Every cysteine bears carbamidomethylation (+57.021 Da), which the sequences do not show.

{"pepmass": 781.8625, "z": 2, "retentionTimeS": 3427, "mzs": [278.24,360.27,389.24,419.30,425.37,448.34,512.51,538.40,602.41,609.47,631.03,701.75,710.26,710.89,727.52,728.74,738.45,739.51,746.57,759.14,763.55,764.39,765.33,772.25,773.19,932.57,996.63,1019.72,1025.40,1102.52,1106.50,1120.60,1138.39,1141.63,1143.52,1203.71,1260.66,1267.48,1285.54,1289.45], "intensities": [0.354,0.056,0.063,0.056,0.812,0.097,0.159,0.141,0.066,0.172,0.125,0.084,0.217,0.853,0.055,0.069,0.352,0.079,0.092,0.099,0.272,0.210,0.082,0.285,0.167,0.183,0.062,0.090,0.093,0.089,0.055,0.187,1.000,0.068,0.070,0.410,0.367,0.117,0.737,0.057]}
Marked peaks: 278.24 = y2 +PR(+6.02), 425.37 = y3 +F, 538.40 = y4 +L, 609.47 = y5 +A, 932.57 = y7 +CY, 1019.72 = y8 +S, 1106.50 = y9 +S, 1203.71 = y10 +P, 602.41 = y10(2+), 1260.66 = y11 +G, 631.03 = y11(2+), 710.89 = y12(2+) +C, 746.57 = y13(2+) +A, 360.27 = b4, 1025.40 = b10, 1138.39 = b11 +L, 1285.54 = b12 +F, 1120.60 = b11-H2O, 1267.48 = b12-H2O
Top hit: AACGPSSCYALFPR(+6.02)
Posterior probability: 99%
Modified residues: a heavy SILAC label on R14; Elemental formula: C61[13C]6H101N19O20S2; Monoisotopic mass: 1561.7113 Da; Share of listed intensity explained: 69%; Bond coverage: 11 of 13

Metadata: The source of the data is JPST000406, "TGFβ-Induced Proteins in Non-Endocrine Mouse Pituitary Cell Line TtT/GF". The sample analysed here came from Mus musculus. The sample: strain: TtT/GF; material: cultured cells; silac mix: vehicle (light) and SB431542 TGFβ receptor I inhibitor (heavy); fraction: fraction 17. For digestion, trypsin was used. Spectra from LTQ Orbitrap. Low-resolution MS/MS; allow 0.5 m/z on fragment masses.